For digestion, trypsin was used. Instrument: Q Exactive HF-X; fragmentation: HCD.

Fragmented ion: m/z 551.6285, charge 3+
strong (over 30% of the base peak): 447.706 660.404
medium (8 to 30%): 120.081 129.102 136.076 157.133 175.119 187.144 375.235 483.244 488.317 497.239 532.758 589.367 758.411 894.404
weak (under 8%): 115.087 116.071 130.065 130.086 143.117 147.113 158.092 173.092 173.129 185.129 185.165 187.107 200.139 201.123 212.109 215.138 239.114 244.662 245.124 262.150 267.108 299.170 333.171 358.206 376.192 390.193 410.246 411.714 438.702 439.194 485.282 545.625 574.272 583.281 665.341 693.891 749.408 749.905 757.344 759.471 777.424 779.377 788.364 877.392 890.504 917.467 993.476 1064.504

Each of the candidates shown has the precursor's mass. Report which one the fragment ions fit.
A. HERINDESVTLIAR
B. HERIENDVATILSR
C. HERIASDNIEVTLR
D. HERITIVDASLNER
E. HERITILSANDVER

B; HERIENDVATILSR. Matching the b and y ions to the spectrum gives 8 for A, 23 for B, 8 for C, 5 for D and 5 for E.

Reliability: 0.99
Peak assignments:
447.706 b7++
660.404 y6+
589.367 y5+
497.239 b8++
894.404 b7+
375.235 y3+
488.317 y4+
175.119 y1+
758.411 y13++
532.758 b9++
187.144 int(TI-CO)
545.625 parent-H2O+++
215.138 int(TI)
759.471 y7+
262.150 y2+
333.171 b5++
390.193 b6++
574.272 b10-H2O++
693.891 y12++
583.281 b10++
201.123 int(LS)
439.194 b7-NH3++
993.476 b8+
245.124 y2-NH3+
779.377 b6+
1064.504 b9+
438.702 b7-H2O++
267.108 b2+
239.114 a2+
749.905 y13-NH3++
749.408 y13-H2O++
173.129 int(LS-CO)
358.206 y3-NH3+
665.341 b5+
173.092 int(AT)
212.109 b3++
244.662 y4++
158.092 y1-NH3+